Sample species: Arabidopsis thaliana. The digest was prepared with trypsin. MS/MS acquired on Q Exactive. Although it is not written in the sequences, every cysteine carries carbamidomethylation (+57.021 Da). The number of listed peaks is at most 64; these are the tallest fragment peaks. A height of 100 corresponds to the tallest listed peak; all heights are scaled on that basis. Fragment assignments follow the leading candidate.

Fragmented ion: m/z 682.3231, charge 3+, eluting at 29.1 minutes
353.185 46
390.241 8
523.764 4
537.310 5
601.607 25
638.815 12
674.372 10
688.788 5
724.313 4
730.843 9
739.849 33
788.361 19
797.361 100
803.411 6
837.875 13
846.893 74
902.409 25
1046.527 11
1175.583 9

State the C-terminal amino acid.
Lysine (K)

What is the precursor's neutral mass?
The neutral mass is 2043.947 Da, from (m/z − 1.00728) × 3.

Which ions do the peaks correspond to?
y4+	390.24
y5+ +F	537.31
y6+ +H	674.37
y7+ +E	803.41
y9+ +DK	1046.53
y9++	523.76
y10+ +E	1175.58
y11++ +T	638.82
y13++ +DS	739.85
y14++ +D	797.36
y15++ +V	846.89
b3+ +(-17.03)-QLQ	353.19
y13-H2O++	730.84
y14-H2O++	788.36
y15-H2O++	837.88
y16-NH3++	902.41

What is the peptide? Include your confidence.
(-17.03)-QLQVDDSTEDKEHFTAAK
Certainty: 99%

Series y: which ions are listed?
y4, y5, y6, y7, y9, y10, y11, y13, y14 and y15.

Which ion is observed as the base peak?
The peak at m/z 797.361 comes from y14++, that is, the last 14 residues (DDSTEDKEHFTAAK), charge 2+.

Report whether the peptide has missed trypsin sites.
Yes, 1; the enzyme did not cut after K11.